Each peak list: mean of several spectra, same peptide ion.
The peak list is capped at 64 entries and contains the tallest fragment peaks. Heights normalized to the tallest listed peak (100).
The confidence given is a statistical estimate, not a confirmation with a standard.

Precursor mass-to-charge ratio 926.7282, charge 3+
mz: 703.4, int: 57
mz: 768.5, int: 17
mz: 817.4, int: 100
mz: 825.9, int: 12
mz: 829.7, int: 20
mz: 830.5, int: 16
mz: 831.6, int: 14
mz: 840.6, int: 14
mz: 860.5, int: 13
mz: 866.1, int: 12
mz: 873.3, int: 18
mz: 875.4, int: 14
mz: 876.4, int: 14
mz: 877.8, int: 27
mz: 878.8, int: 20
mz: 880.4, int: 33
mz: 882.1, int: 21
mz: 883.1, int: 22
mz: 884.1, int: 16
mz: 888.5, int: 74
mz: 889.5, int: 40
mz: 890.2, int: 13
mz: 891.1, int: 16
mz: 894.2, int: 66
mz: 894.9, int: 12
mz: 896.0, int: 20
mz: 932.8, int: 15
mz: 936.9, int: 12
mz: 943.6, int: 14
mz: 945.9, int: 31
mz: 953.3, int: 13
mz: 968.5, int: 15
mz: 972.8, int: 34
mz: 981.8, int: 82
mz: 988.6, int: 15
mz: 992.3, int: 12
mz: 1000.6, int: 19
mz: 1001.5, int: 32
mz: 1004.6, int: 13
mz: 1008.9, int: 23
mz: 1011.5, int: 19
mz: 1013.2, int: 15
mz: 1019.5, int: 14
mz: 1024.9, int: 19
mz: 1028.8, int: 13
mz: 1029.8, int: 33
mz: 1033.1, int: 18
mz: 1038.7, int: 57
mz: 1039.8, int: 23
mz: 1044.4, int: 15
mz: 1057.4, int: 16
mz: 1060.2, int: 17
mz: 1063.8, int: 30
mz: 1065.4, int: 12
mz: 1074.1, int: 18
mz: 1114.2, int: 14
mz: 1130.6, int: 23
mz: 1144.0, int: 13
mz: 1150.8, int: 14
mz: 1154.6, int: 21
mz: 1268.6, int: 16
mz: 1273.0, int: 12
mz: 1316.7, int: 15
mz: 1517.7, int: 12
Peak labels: 703.4 = y(6), 817.4 = y(7), 888.5 = y(8), 1001.5 = y(9), 1130.6 = y(10), 890.2 = y(15)(2+), 1268.6 = y(21)(2+), 768.5 = b(12)(2+), 945.9 = b(15)(2+), 981.8 = b(16)(2+), 1038.7 = b(17)(2+), 1517.7 = b(12)-H2O, 840.6 = b(14)-H3PO4(2+), 1029.8 = b(17)-H2O(2+), 894.2 = precursor-H3PO4(3+)
Candidate peptides:
#1 EIDT(ph)EMNSYEKDLELANPNEESK, medium, 75%
#2 EIDTEMNS(ph)YEKDLELANPNEESK, very low, 15%
#3 EIDTEMNSY(ph)EKDLELANPNEESK, very low, 10%
The peaks do not settle the modification site.

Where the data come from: This sample is of Plasmodium falciparum origin. Fragmentation type: CID. Fragments were measured at unit resolution, so match them within 0.5 m/z.